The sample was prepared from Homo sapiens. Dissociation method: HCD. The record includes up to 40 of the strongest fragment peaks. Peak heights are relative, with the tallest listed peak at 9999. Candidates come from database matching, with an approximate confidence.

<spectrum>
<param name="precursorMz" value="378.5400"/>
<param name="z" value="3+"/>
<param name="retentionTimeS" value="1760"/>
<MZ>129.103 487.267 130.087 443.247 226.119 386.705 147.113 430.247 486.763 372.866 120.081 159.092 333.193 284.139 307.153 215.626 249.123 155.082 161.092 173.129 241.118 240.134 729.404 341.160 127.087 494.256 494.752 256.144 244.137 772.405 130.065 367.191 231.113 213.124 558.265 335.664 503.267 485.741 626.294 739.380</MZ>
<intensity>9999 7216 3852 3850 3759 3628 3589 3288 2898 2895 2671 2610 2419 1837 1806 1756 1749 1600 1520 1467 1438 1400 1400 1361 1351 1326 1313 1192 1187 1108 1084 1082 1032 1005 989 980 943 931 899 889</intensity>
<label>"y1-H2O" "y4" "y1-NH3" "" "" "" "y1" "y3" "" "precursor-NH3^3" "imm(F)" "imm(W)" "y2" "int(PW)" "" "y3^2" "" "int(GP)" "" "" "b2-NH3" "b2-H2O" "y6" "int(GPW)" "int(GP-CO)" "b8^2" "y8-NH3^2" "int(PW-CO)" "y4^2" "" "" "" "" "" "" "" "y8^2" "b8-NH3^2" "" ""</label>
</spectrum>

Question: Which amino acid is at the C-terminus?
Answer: Lysine [K].

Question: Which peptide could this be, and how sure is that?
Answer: KEFNKGPWK, 0.90

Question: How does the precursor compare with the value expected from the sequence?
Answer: Calc. m/z 378.5416, error -4.2 ppm.

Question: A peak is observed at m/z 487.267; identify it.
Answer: m/z 487.267 is due to y4, that is, the last 4 residues (GPWK), charge 1+.

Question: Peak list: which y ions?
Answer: y1, y2, y3, y4, y6 and y8.